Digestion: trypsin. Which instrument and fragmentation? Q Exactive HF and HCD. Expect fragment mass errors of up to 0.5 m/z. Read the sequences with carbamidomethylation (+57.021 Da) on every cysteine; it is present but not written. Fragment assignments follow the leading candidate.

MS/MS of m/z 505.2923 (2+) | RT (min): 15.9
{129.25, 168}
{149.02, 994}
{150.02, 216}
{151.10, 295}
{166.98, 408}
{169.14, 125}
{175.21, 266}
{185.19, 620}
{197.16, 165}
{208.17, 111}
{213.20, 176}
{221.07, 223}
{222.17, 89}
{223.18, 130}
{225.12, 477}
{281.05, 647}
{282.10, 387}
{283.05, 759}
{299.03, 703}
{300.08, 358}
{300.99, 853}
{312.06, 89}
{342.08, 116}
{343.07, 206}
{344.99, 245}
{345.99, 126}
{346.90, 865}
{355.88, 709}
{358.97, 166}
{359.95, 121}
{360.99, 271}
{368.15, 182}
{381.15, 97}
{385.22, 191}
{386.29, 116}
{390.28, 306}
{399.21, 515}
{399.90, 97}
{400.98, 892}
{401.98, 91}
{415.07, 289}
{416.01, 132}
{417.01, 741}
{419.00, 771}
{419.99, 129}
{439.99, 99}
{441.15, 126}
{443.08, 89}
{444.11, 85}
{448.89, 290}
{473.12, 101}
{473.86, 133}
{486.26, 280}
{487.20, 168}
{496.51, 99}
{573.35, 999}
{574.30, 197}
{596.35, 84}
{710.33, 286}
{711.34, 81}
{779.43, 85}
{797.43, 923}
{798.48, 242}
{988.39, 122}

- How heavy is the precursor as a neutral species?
  It is 1008.570 Da, since (m/z − 1.00728) × 2 gives that value.

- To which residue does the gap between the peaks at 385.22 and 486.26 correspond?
  A gap of 101.04 fits threonine (T), residue mass 101.05.

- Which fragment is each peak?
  {"175.21": "y1 +R", "385.22": "y3 +PI", "486.26": "y4 +T", "573.35": "y5 +S", "710.33": "y6 +H", "355.88": "y6++", "797.43": "y7 +S", "399.21": "y7++", "448.89": "y8++ +V", "213.20": "b2 +LV", "368.15": "y3-NH3", "779.43": "y7-H2O", "185.19": "a2", "496.51": "precursor-H2O++", "574.30": "y5 isotope", "711.34": "y6 isotope", "798.48": "y7 isotope"}

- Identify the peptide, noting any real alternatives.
  LVSHSTPIR
How sure: 0.99

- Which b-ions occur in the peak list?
  b2.